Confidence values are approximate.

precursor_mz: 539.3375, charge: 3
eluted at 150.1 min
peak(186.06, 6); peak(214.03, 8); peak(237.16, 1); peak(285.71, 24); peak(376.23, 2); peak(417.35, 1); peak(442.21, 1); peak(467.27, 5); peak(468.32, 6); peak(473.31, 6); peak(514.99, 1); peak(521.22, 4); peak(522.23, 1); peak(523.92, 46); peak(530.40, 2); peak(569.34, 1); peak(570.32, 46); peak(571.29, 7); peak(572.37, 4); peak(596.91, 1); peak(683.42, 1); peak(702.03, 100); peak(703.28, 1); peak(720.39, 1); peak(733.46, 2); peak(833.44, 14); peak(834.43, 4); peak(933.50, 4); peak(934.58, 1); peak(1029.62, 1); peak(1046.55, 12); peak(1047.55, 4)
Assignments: y1 = 376.23 | y2 = 473.31 | y3 = 570.32 | y3(2+) = 285.71 | y4 = 683.42 | y11(2+) = 702.03 | b2 = 214.03 | b5 = 521.22 | b7 = 733.46 | b9 = 933.50 | b9(2+) = 467.27 | b10 = 1046.55 | b10(2+) = 523.92 | a2 = 186.06 | b5+i = 522.23 | y3+i = 571.29 | b9+i = 934.58 | b10+i = 1047.55
Interpretation: NVPLPVIAELPPK(tmt)
Posterior probability: 99%
Modifications: a TMT 6/10/11-plex tag on K13
Calculated monoisotopic mass: 1614.9912 Da
Precursor mass error: -0.3 ppm
Matched intensity: 87%
Backbone bonds with an ion: 7 of 12
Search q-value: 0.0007
Measured neutral mass: 1614.991 Da
Residues whose order the peaks leave open: N1-V2, P3-P5, V6-I7, A8-E9

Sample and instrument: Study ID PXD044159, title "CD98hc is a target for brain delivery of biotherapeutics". Species: Homo sapiens. Cleaved with trypsin. Which instrument and fragmentation? Orbitrap Fusion and CID. Fragments were measured at unit resolution, so match them within 0.5 m/z.